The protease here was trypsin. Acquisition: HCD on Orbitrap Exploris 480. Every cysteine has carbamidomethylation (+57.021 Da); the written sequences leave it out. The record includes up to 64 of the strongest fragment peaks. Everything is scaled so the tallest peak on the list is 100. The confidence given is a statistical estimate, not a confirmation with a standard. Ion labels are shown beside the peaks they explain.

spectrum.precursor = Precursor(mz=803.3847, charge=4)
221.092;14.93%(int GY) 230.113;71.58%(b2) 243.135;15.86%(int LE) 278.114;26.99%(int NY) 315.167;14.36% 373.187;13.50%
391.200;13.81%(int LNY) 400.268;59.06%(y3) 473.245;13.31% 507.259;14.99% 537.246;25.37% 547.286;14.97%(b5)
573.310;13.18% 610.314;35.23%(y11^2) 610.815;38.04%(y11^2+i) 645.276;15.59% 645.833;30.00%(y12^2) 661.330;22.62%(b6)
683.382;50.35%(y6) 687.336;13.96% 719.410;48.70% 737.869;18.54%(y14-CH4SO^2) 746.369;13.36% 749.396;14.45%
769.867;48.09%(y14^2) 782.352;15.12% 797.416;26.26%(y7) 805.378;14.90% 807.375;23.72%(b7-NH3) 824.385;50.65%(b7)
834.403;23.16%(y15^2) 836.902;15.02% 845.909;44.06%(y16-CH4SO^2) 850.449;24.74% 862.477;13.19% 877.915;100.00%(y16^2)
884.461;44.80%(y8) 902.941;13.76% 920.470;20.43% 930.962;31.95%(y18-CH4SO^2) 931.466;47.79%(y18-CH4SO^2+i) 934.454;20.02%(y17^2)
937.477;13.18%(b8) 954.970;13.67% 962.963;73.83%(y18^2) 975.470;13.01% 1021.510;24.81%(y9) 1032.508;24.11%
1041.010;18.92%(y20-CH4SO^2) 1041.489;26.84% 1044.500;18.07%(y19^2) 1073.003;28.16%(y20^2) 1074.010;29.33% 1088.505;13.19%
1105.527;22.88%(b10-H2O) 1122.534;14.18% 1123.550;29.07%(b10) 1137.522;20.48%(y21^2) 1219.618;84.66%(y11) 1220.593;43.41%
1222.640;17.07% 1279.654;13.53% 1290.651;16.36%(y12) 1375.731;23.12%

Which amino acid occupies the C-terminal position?
Lysine (K).

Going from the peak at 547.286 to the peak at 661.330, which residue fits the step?
The two peaks differ by 114.044; this matches asparagine (N), residue mass 114.043.

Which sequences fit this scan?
{"TQFGLNYLEGYGLSETM(+15.99)APTHSNPADRPK": "99%"}

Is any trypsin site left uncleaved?
Zero.